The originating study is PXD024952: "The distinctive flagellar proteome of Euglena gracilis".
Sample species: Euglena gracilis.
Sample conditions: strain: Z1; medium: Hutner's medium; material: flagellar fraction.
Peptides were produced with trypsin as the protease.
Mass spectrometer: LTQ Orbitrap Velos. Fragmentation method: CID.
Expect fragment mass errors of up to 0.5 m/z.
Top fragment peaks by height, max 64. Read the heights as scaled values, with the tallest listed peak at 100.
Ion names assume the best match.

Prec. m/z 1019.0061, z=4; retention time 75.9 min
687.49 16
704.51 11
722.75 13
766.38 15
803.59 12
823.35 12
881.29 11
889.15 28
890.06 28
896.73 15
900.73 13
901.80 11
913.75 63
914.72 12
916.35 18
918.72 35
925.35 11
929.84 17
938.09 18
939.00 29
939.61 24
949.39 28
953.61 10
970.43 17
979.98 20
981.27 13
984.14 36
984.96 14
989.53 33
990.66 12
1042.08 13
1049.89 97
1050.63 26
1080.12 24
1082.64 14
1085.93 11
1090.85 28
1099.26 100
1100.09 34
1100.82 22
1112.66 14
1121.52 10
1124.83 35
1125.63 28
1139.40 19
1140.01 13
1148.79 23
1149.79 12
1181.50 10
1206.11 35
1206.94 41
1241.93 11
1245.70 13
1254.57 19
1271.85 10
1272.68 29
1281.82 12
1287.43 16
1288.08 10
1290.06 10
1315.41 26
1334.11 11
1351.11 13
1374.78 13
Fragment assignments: 766.38 (b14^2 or y21^3) | 803.59 (y7-H2O) | 913.75 (y16^2) | 918.72 (y8) | 939.00 (b17^2) | 953.61 (b9) | 989.53 (y9) | 990.66 (y9 iso1) | 1049.89 (y19^2) | 1082.64 (b10) | 1099.26 (y20^2) | 1124.83 (b21^2) | 1148.79 (y21^2) | 1206.11 (y22^2) | 1245.70 (b11 or y11-NH3) | 1271.85 (y23^2) | 1315.41 (y24^2)
Peptide matches:
1) TIVMGVNHTEYQASMDVVSNASC[+57.0215]TTNC[+57.0215]LAPLVHVLLK, probability 90%
Matched intensity: 40%
Source protein: Glyceraldehyde-3-phosphate dehydrogenase (gapC, Q43311)
Precursor neutral mass: 4071.995 Da